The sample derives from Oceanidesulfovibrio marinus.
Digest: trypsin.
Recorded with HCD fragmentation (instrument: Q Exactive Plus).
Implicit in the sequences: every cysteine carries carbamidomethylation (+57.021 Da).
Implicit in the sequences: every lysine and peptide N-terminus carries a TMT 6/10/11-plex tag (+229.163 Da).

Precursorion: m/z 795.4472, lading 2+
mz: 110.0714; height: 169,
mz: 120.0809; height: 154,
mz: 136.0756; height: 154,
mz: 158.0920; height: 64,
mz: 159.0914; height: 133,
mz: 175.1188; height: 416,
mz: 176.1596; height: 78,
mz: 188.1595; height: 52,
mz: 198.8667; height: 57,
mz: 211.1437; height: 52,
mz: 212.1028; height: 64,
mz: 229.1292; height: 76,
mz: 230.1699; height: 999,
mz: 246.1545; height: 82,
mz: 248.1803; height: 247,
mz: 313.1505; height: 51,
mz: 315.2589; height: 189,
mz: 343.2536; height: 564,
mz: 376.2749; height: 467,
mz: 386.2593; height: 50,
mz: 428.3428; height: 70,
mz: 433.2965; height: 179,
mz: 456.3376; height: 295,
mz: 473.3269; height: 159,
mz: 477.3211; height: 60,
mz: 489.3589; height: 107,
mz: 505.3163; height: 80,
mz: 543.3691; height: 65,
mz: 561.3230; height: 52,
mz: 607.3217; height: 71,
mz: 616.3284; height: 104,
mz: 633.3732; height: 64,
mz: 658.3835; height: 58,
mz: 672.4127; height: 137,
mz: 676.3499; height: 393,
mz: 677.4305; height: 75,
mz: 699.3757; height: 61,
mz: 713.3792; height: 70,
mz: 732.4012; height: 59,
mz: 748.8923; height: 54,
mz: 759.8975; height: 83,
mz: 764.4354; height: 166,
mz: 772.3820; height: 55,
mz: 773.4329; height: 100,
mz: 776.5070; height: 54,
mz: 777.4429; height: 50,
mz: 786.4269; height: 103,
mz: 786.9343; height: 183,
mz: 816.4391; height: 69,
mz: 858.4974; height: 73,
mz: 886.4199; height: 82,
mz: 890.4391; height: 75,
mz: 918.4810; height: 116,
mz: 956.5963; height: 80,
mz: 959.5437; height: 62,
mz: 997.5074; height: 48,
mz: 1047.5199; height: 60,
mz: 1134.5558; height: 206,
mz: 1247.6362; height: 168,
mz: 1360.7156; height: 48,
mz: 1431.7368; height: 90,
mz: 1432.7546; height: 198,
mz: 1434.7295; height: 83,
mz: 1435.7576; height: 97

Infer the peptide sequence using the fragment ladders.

Given a precursor m/z of 795.4472 and a charge of 2+, the neutral mass equals 1588.880 Da.

y series (read from the C-terminus; start 19.018, water plus a proton):
y1 175.1188: +156.1010 = R
y2 246.1545: +71.0357 = A
y? 732.4012: +486.2467 = an unassigned stretch
y? 918.4810: +186.0798 = W
y? 1047.5199: +129.0389 = E
y? 1134.5558: +87.0359 = S
y? 1247.6362: +113.0804 = L/I
MH+ - last y ion: 342.25 = L/I with the terminal +229.16

b-ion series, N-terminus onward, starting at 1.007 (a proton):
b1 343.2536: +342.2463 = L/I with the terminal +229.16
b2 456.3376: +113.0840 = L/I
b3 543.3691: +87.0315 = S
b4 672.4127: +129.0436 = E
b5 858.4974: +186.0847 = W
b6 959.5437: +101.0463 = T

Joining the ladders at b 959.5437 and y 246.1545: 385.20 = an unassigned stretch

Putting the steps together: LLSEWT(385.20 Da)AR. This is not a full sequence. Each L may be isoleucine.

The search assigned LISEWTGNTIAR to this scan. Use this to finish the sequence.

GNTI weighs 385.196, for the gap of 385.20.
Its calculated mass is 1588.878 Da, and the precursor gives 1588.880.

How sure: firm
Fragment assignments: 158.0920 [y(1)-NH3]; 159.0914 [imm W]; 175.1188 [y(1)]; 229.1292 [y(2)-NH3]; 230.1699 [tag ion]; 246.1545 [y(2)]; 315.2589 [a(1)]; 343.2536 [b(1)]; 428.3428 [a(2)]; 456.3376 [b(2)]; 543.3691 [b(3)]; 672.4127 [b(4)]; 732.4012 [y(7)]; 786.9343 [precursor-NH3++]; 858.4974 [b(5)]; 918.4810 [y(8)]; 959.5437 [b(6)]; 1047.5199 [y(9)]; 1134.5558 [y(10)]; 1247.6362 [y(11)]